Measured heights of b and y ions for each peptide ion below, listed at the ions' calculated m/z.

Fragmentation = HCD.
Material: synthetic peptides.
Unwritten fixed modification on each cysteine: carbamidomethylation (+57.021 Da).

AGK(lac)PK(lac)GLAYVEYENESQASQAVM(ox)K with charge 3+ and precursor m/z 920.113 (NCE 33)
129.066 5 b_2
147.113 18 y_1
294.148 47 y_2
329.182 74 b_3
393.217 24 y_3
426.235 6 b_4
434.250 7 b_8^2
464.254 31 y_4
515.782 7 b_9^2
565.316 4 b_10^2
592.312 11 y_5
626.351 14 b_5
679.344 31 y_6
683.372 12 b_6
750.381 29 y_7
796.456 21 b_7
867.493 37 b_8
878.440 11 y_8
965.472 35 y_9
1030.557 32 b_9
1094.515 13 y_10
1129.625 100 b_10
1208.558 14 y_11
1258.668 14 b_11
1337.600 9 y_12
1421.731 4 b_12

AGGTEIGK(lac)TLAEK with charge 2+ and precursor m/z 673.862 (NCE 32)
129.066 15 b_2
147.113 92 y_1
186.087 9 b_3
276.155 17 y_2
287.135 17 b_4
347.193 30 y_3
416.178 19 b_5
460.277 13 y_4
466.277 2 y_8^2
529.262 4 b_6
561.324 26 y_5
581.322 4 y_10^2
638.343 2 y_12^2
761.440 13 y_6
786.399 1 b_8
818.462 100 y_7
931.546 33 y_8
1060.589 10 y_9

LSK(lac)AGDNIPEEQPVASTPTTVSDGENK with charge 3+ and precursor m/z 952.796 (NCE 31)
147.113 14 y_1
201.123 7 b_2
261.156 8 y_2
325.143 2 y_6^2
379.688 5 b_7^2
401.239 17 b_3
436.230 9 b_8^2
447.220 22 y_4
472.277 13 b_4
524.251 9 y_10^2
562.247 5 y_5
574.775 2 y_11^2
644.325 4 b_6
649.279 29 y_6
703.344 1 y_14^2
726.354 3 b_13^2
748.347 8 y_7
758.368 16 b_7
849.395 22 y_8
871.452 70 b_8
950.443 5 y_9
1047.495 100 y_10
1104.555 4 b_21^2
1148.543 32 y_11
1205.585 1 b_23^2
1228.575 5 y_24^2
1235.575 33 y_12
1306.612 21 y_13
1354.649 15 b_12
1355.638 9 b_26^2
1502.733 38 y_15

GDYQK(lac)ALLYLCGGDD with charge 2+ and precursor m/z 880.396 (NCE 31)
134.045 35 y_1
173.056 71 b_2
249.072 67 y_2
306.093 29 y_3
336.119 32 b_3
363.115 49 y_4
464.178 100 b_4
481.253 11 b_8^2
619.327 23 b_10^2
648.811 6 y_11^2
664.294 92 b_5
712.840 6 y_12^2
735.331 54 b_6
756.364 22 b_13^2
848.415 78 b_7
961.499 48 b_8
1124.562 55 b_9
1237.646 16 b_10
1424.673 4 y_12

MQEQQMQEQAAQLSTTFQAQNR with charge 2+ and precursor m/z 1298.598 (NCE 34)
175.119 22 y_1
260.106 50 b_2
289.162 18 y_2
389.149 33 b_3
417.220 27 y_3
488.258 43 y_4
517.208 27 b_4
616.316 30 y_5
645.266 33 b_5
763.385 34 y_6
776.307 13 b_6
864.432 31 y_7
904.365 7 b_7
965.480 36 y_8
1033.408 7 b_8
1052.512 100 y_9
1165.596 60 y_10
1232.503 6 b_10
1293.655 55 y_11
1364.692 69 y_12
1435.729 51 y_13
1563.787 32 y_14
1692.830 26 y_15
1820.889 21 y_16
1951.929 11 y_17

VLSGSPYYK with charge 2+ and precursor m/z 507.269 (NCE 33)
147.113 8 y_1
213.160 25 b_2
285.650 1 y_4^2
300.192 2 b_3
310.176 14 y_2
473.239 3 y_3
570.292 35 y_4
657.324 6 y_5
714.346 13 y_6
801.378 100 y_7
914.462 17 y_8

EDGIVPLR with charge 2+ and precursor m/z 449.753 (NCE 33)
175.119 64 y_1
242.666 3 y_4^2
245.077 7 b_2
288.203 9 y_2
302.098 11 b_3
385.256 100 y_3
484.324 88 y_4
597.408 6 y_5
654.430 33 y_6
769.457 6 y_7